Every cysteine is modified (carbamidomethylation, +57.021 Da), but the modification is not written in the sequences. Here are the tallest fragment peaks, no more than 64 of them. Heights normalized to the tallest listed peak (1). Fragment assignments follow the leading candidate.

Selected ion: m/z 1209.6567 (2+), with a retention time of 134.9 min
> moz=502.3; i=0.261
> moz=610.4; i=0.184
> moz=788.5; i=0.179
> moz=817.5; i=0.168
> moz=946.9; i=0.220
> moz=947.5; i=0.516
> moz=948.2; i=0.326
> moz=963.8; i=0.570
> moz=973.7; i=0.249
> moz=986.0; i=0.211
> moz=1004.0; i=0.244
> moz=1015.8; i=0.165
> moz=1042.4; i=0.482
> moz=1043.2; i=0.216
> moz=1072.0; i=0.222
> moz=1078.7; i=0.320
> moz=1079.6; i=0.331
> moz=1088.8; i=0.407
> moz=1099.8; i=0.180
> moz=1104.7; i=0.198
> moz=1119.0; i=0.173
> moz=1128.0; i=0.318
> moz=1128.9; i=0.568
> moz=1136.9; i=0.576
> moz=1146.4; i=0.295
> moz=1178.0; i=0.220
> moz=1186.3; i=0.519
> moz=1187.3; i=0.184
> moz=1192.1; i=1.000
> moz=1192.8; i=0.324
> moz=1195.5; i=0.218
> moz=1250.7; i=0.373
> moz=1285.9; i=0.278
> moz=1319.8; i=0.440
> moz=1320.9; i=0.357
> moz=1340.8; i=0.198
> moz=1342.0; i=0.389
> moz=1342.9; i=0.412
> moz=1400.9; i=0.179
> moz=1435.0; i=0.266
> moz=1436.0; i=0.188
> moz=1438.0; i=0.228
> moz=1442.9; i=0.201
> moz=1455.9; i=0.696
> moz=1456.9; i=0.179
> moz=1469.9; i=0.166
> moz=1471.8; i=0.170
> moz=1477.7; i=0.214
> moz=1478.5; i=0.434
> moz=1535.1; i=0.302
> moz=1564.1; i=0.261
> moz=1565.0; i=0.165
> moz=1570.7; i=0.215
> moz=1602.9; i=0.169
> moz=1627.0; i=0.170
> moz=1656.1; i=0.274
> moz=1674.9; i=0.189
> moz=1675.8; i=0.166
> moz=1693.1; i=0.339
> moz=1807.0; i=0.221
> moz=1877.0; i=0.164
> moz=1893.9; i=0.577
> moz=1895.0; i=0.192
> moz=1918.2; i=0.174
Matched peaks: 1192.1 y10, 1455.9 b13, 1136.9 b20++, 963.8 y8, 1319.8 y11, 1088.8 y19++, 1320.9 y11 13C, 1693.1 y14, 1078.7 y9, 1656.1 b15-H2O, 1435.0 y12, 502.3 y4, 1564.1 y13, 1438.0 b13-H2O, 1340.8 b12, 1436.0 y12 13C, 1099.8 b10, 1456.9 b13 13C, 1602.9 b14, 1015.8 b18++, 1565.0 y13 13C
Plausible peptides:
#1 EIGISLLEEDKIDFAKDLLEK (99%)
Mods: none | Elemental formula: C109H180N24O37 | Calculated monoisotopic mass: 2417.2941 Da | Mass error: +2.0 ppm | Share of listed intensity explained: 38% | Backbone bonds with an ion: 12 of 20 | Measured neutral mass: 2417.299 Da | Residues whose order the peaks leave open: E1-I2, G3-L7, A15-D17, L19-E20

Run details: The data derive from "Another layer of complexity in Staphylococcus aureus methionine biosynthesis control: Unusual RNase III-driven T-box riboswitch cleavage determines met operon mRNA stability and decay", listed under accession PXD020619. The analysed material came from Staphylococcus aureus subsp. aureus str. Newman. Recorded for this sample: strain: Newman; material: cells; medium: chemically defined medium without methionine; treatment: methionine addition after methionine deprivation; dose: 10 mM methionine; time: 240 min after methionine addition; method: Orbitrap Elite, label-free. Digestion protease: trypsin. The fragments were produced by CID. Fragments were measured at unit resolution, so match them within 0.5 m/z.